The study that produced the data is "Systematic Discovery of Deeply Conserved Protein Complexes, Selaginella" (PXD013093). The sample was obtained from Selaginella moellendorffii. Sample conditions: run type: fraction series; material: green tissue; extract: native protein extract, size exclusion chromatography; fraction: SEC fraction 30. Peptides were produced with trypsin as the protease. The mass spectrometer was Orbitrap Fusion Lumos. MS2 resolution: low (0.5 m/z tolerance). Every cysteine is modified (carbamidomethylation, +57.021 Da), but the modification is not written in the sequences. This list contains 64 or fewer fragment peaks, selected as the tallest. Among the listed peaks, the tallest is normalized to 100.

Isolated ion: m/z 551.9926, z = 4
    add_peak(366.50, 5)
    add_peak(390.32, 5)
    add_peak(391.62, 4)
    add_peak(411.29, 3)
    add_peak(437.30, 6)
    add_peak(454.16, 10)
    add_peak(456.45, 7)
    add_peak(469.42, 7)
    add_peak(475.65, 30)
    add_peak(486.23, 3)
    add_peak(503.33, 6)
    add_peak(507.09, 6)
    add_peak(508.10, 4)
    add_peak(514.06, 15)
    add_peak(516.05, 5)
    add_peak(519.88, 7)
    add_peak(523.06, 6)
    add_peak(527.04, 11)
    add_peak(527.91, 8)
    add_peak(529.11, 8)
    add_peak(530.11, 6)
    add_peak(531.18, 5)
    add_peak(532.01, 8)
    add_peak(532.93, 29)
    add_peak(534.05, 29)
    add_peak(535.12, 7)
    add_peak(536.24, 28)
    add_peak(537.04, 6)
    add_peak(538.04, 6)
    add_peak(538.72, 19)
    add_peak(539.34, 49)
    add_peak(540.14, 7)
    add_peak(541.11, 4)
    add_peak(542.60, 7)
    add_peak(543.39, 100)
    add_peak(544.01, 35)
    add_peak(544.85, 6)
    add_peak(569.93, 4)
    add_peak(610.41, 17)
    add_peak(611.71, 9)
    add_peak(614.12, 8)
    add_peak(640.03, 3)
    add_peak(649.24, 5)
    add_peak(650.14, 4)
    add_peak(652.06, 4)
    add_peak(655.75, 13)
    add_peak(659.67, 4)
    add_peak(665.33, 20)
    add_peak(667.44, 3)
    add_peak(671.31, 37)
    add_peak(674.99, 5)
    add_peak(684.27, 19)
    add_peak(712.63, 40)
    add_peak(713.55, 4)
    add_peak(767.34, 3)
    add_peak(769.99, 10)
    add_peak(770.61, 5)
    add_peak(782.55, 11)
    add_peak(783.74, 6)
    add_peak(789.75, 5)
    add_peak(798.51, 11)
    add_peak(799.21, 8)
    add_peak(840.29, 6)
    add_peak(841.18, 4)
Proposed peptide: GHGDDGAGDGGSM(+15.99)AHVQLHTGGR (0.99)
Elemental formula: C86H133N33O34S | Monoisotopic mass: 2203.9413 Da | Error: -0.0 ppm | Matched intensity: 40% | Taxon: Selaginella moellendorffii | Neutral mass: 2203.941 Da | Order taken from the database: G1-H2, G3-G6, S12-M13, A14-H19, T20-R23
Interpreted peaks: 539.34: b6+, 712.63: y14++, 671.31: y21+++, 475.65: y14+++, 532.93: y16+++, 684.27: y13++, 538.72: y10++, 610.41: b7+, 514.06: y15+++, 655.75: y12++, 798.51: y16++, 782.55: b9+, 769.99: y15++, 390.32: y4+, 667.44: b8+